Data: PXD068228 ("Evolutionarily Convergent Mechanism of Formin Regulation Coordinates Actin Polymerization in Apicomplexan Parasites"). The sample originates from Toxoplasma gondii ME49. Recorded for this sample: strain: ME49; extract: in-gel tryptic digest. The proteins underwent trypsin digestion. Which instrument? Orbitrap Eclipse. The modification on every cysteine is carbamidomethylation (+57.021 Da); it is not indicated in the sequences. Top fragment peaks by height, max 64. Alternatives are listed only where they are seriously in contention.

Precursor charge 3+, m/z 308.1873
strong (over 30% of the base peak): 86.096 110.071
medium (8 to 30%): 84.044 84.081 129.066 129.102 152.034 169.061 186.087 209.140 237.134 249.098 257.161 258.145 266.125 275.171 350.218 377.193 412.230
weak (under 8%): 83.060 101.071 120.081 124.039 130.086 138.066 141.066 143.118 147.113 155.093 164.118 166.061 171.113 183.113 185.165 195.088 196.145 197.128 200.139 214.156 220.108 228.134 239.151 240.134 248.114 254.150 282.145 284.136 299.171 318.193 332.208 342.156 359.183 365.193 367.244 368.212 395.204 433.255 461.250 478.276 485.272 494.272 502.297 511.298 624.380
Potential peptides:
#1 LGQLVHQK, probability 0.99
PTMs: none
Chemical formula: C41H71N13O11
Bond coverage: 6 of 7
Protein: 60S ribosomal protein L7a (RPL7A, A0A125YW75)
Residues: 197-204
Organism: Toxoplasma gondii
Stretches of unproven order: L1-G2
Ions assigned:
ion	m/z
imm(Q-17)	84.04
imm(K-17)	84.08
imm(L/I)	86.10
imm(Q)	101.07
imm(H)	110.07
y1-18	129.10
y1-17	130.09
a2	143.12
y1	147.11
b2	171.11
GQ internal	186.09
VH-28 internal	209.14
VH internal	237.13
y2-18	257.16
y2-17	258.15
HQ internal	266.13
y2	275.17
b3-17	282.15
b3	299.17
LVH internal	350.22
VHQ internal	365.19
y6-17^2	368.21
y3-17	395.20
y3	412.23
QLVH internal	478.28
y4-17	494.27
y4	511.30
y5	624.38